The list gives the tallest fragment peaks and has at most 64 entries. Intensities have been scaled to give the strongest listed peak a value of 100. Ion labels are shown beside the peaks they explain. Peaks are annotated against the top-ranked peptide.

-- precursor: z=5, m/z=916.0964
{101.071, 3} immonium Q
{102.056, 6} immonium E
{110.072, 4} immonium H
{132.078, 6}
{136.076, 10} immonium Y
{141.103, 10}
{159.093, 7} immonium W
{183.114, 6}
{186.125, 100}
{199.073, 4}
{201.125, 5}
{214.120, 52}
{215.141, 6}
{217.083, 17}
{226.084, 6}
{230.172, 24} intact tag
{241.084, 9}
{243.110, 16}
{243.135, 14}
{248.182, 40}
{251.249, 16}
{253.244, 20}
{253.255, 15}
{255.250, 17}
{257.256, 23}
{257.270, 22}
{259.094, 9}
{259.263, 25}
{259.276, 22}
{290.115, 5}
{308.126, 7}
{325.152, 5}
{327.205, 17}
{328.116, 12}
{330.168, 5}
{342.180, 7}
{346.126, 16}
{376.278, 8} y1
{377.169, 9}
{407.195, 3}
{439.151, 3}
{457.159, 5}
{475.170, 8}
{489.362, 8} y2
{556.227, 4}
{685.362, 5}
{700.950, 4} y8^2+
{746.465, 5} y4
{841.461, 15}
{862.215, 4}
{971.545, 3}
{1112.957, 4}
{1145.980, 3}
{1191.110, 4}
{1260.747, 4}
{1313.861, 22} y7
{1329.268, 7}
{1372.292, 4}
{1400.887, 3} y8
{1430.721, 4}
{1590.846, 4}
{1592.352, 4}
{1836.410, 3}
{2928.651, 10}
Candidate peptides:
  (+229.16)-NVLESEEVNQVGSYVWSHLTNLMETSSPLK(+229.16)QEIK(+229.16), probability 60%
  another sequence or form, probability 40%
Measured neutral mass: 4575.446 Da

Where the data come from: The sample analysed here came from Mytilus galloprovincialis. Experimental condition: material: oocytes; multiplexed conditions: seawater control, DMSO 1.5 M, ethylene glycol 1.5 M, each cryoprotectant with flash freezing or monitored slow freezing; fraction: 8. Protease used: trypsin. MS/MS acquired on LTQ Orbitrap Elite.